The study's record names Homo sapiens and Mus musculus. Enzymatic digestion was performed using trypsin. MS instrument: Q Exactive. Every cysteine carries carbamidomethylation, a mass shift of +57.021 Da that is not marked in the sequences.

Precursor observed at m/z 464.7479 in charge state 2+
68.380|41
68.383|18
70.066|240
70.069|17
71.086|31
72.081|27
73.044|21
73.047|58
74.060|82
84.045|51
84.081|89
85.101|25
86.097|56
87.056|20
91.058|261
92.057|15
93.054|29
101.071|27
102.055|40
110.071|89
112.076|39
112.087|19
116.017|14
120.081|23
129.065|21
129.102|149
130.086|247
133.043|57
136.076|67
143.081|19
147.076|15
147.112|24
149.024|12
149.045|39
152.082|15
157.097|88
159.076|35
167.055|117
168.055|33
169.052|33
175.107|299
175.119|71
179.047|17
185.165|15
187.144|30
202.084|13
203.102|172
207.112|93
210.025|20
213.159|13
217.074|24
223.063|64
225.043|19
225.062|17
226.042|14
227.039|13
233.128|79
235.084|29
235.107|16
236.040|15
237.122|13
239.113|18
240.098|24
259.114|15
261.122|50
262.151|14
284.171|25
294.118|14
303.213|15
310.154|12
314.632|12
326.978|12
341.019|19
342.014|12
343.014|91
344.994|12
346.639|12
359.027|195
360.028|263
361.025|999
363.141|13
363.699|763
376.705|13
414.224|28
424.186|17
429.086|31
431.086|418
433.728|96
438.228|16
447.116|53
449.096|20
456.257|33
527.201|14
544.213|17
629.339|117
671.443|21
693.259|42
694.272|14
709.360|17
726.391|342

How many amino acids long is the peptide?
It has 7 residues.

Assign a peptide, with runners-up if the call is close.
TTPYYKR, fairly high, 95%

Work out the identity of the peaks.
175.12	y1
303.21	y2
629.34	y4
726.39	y5
363.70	y5++
414.22	y6++
203.10	b2
709.36	y5-NH3
74.06	a1
175.11	a2
424.19	internal-PYY
70.07	immonium P
84.08	immonium K-NH3
112.09	immonium R-NH3
136.08	immonium Y